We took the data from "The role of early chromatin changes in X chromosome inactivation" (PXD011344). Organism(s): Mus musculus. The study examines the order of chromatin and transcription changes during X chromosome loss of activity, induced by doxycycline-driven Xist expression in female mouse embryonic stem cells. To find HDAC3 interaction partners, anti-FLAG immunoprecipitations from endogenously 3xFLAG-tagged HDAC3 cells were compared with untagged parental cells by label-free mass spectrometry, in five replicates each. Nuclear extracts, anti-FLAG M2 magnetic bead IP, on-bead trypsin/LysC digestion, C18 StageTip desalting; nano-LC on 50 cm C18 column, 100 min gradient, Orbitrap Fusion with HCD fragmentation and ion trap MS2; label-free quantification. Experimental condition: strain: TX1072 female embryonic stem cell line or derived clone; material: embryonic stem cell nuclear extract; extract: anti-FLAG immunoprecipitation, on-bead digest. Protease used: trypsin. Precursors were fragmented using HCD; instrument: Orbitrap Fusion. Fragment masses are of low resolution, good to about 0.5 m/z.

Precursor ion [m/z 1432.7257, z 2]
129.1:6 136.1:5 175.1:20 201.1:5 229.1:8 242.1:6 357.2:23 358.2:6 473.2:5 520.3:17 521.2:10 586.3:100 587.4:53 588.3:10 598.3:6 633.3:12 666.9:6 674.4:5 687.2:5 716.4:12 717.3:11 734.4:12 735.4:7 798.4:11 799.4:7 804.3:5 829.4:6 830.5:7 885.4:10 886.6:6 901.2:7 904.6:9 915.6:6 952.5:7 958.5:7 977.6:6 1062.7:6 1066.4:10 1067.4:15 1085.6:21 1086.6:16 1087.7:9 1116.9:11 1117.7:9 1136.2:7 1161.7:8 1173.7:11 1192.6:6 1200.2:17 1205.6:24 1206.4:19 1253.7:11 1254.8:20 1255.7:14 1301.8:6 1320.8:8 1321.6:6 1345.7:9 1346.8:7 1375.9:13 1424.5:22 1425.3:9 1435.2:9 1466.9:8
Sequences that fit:
* DLQYITISKEELSSGDSLSPDPWKR: near certain
Formula: C126H198N32O44; Calculated mass: 2863.4240 Da; Error: +4.5 ppm; Share of listed intensity explained: 49%; Bonds covered: 12 of 24; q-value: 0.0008; Protein match: Afadin (Afdn, Q9QZQ1); Position in protein: 1492-1516; Order not fixed by the main ion series: D1-L2, I7-K9, L12-D16, S17-L18, P20-D21, P22-K24
Peak labels:
129.1:6 [?] 136.1:5 [imm(Y)] 175.1:20 [y1] 201.1:5 [a2] 229.1:8 [b2] 242.1:6 [?] 357.2:23 [b3] 358.2:6 [b3 isotope] 473.2:5 [?] 520.3:17 [b4] 521.2:10 [?] 586.3:100 [y4] 587.4:53 [?] 588.3:10 [?] 598.3:6 [?] 633.3:12 [b5] 666.9:6 [?] 674.4:5 [?] 687.2:5 [?] 716.4:12 [b6-H2O or y13(2+)] 717.3:11 [?] 734.4:12 [b6] 735.4:7 [b6 isotope] 798.4:11 [y6] 799.4:7 [?] 804.3:5 [?] 829.4:6 [b7-H2O] 830.5:7 [b7-NH3] 885.4:10 [y7] 886.6:6 [y7 isotope] 901.2:7 [?] 904.6:9 [?] 915.6:6 [?] 952.5:7 [?] 958.5:7 [?] 977.6:6 [?] 1062.7:6 [b9] 1066.4:10 [?] 1067.4:15 [?] 1085.6:21 [y9] 1086.6:16 [y9 isotope] 1087.7:9 [?] 1116.9:11 [?] 1117.7:9 [?] 1136.2:7 [?] 1161.7:8 [?] 1173.7:11 [?] 1192.6:6 [?] 1200.2:17 [?] 1205.6:24 [?] 1206.4:19 [?] 1253.7:11 [?] 1254.8:20 [y22(2+)] 1255.7:14 [?] 1301.8:6 [?] 1320.8:8 [b11] 1321.6:6 [b11 isotope] 1345.7:9 [b24(2+)] 1346.8:7 [?] 1375.9:13 [?] 1424.5:22 [precursor-NH3(2+)] 1425.3:9 [?] 1435.2:9 [?] 1466.9:8 [?]